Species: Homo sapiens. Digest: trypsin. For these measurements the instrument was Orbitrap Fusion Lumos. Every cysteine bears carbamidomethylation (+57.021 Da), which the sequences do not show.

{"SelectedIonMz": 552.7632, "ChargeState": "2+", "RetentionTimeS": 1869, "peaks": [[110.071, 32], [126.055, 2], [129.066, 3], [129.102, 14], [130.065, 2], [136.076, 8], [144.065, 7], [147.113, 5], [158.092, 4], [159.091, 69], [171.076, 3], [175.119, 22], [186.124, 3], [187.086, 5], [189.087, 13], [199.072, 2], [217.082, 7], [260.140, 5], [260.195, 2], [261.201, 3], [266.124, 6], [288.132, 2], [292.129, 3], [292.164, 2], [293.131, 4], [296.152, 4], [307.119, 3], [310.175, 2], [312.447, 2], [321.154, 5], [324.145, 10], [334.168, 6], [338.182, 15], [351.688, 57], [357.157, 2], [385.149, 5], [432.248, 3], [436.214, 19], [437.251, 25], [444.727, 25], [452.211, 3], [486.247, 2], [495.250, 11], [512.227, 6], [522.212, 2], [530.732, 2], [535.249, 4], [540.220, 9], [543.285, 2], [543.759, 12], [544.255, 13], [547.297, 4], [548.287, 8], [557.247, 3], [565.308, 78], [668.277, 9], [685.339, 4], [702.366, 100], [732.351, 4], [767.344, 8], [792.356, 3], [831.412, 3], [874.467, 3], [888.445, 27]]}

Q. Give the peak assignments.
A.
175.119	y1
338.182	y2
437.251	y3
565.308	y4
702.366	y5
351.688	y5^2+
888.445	y6
444.727	y6^2+
495.250	y7^2+
217.082	b2
540.220	b4
668.277	b5
767.344	b6
158.092	y1-17
321.154	y2-17
547.297	y4-18
548.287	y4-17
685.339	y5-17
436.214	y6-17^2+
486.247	y7-18^2+
199.072	b2-18
385.149	b3-18
522.212	b4-18
189.087	a2
512.227	a4
543.759	precursor-18^2+
544.255	precursor-17^2+
260.140	int(TW-28)
266.124	int(HQ)
288.132	int(TW)
296.152	int(WH-28)
324.145	int(WH)
110.071	immonium H
136.076	immonium Y
159.091	immonium W

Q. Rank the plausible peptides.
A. DTWHQVYR
Confidence: high

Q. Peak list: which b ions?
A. b2, b4, b5 and b6.

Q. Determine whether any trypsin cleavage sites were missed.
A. No, none.

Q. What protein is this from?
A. Dynamin-like GTPase OPA1, mitochondrial (OPA1, O60313), residues 835 to 842.